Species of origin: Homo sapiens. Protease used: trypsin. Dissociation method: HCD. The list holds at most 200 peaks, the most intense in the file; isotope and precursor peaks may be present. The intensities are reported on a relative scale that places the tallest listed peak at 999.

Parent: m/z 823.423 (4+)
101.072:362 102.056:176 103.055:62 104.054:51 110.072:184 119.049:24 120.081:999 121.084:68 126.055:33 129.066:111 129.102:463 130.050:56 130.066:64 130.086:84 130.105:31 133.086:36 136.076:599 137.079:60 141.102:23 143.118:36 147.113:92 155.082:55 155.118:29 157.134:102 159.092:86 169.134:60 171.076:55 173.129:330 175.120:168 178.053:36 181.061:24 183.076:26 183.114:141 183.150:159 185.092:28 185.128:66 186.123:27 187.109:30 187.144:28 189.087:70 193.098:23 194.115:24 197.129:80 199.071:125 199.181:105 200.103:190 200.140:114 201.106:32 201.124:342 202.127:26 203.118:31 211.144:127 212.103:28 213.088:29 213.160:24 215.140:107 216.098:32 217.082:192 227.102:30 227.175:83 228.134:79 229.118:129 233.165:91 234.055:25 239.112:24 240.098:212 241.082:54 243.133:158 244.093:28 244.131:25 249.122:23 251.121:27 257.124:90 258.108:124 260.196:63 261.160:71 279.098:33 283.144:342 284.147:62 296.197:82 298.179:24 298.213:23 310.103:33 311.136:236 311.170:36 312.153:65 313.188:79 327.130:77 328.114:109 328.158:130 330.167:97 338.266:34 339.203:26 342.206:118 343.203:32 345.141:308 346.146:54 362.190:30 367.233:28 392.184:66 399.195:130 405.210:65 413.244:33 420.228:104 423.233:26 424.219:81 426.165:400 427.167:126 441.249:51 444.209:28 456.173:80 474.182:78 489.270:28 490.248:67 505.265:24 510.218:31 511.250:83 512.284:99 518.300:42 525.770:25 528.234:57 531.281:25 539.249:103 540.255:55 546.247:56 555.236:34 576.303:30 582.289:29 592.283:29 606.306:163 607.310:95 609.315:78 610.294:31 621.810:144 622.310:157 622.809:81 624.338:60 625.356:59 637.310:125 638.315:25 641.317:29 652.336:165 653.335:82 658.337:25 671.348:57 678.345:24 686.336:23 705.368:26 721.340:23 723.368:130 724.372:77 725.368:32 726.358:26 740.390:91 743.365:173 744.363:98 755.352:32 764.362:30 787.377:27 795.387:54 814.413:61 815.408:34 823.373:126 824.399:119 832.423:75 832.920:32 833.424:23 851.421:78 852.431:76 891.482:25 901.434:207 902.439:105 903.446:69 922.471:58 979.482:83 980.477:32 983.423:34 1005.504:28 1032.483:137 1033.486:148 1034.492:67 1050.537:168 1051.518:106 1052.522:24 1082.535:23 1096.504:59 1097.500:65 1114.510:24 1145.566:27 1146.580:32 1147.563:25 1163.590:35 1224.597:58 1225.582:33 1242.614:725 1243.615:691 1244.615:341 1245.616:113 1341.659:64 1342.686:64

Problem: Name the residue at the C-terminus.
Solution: That is lysine (K).

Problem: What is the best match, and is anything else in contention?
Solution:
  FYDLLAQQAILSLESEQVPLMSAHWC(+57.02)LK (near certain)

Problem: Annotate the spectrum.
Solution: 147.113 [y1]; 260.196 [y2]; 420.228 [y3]; 606.306 [y4]; 743.365 [y5]; 814.413 [y6]; 901.434 [y7]; 1032.483 [y8]; 1145.566 [y9]; 1242.614 [y10]; 621.810 [y10^2]; 1341.659 [y11]; 671.348 [y11^2]; 311.136 [b2]; 426.165 [b3]; 539.249 [b4]; 652.336 [b5]; 723.368 [b6]; 851.421 [b7]; 979.482 [b8]; 1050.537 [b9]; 1163.590 [b10]; 129.102 [y1-H2O]; 130.086 [y1-NH3]; 399.195 [y6-NH3^2]; 1224.597 [y10-H2O]; 1225.582 [y10-NH3]; 726.358 [y12-H2O^2]; 705.368 [b6-H2O]; 1033.486 [b9-NH3]; 1146.580 [b10-NH3]; 283.144 [a2]; 624.338 [a5]; 157.134 [int LA-CO]; 169.134 [int VP-CO]; 173.129 [int LS-CO]; 183.114 [int LS-H2O]; 183.150 [int PL-CO]; 185.128 [int LA]; 189.087 [int ES-CO]; 197.129 [int VP]; 199.071 [int ES-H2O]; 199.181 [int LL-CO]; 200.103 [int AQ]; 200.140 [int QV-CO]; 201.124 [int LS]; 211.144 [int PL]; 215.140 [int LE-CO]; 217.082 [int ES]; 227.175 [int LL]; 228.134 [int QV]; 229.118 [int DL]; 240.098 [int EQ-H2O]; 243.133 [int LE]; 257.124 [int QQ]; 258.108 [int EQ]; 279.098 [int YD]; 298.213 [int LLA]; 312.153 [int SLE-H2O]; 313.188 [int LAQ]; 327.130 [int SEQ-H2O]; 330.167 [int SLE]; 345.141 [int SEQ]; 392.184 [int YDL]; 441.249 [int VPLM]; 444.209 [int SEQV]; 474.182 [int ESEQ]; 505.265 [int YDLL]; 637.310 [int PLMSAH]; 101.072 [imm. Q]; 102.056 [imm. E]; 104.054 [imm. M]; 110.072 [imm. H]; 120.081 [imm. F]; 136.076 [imm. Y]; 159.092 [imm. W]; 121.084 [imm. F+i]; 137.079 [imm. Y+i]; 201.106 [int AQ+i]; 202.127 [int LS+i]; 284.147 [a2+i]; 346.146 [int SEQ+i]; 427.167 [b3+i]; 540.255 [b4+i]; 607.310 [y4+i]; 622.310 [y10^2+i]; 622.809 [y10^2+2i]; 638.315 [int PLMSAH+i]; 653.335 [b5+i]; 724.372 [b6+i]; 744.363 [y5+i]; 852.431 [b7+i]; 902.439 [y7+i]; 903.446 [y7+2i]; 980.477 [b8+i]; 1034.492 [b9-NH3+i]; 1243.615 [y10+i]; 1244.615 [y10+2i]; 1245.616 [y10+3i]

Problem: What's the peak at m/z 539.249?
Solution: It is b4 at m/z 539.249: the first 4 residues (FYDL), charge 1+.

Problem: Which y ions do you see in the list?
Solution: y1, y2, y3, y4, y5, y6, y7, y8, y9, y10 and y11.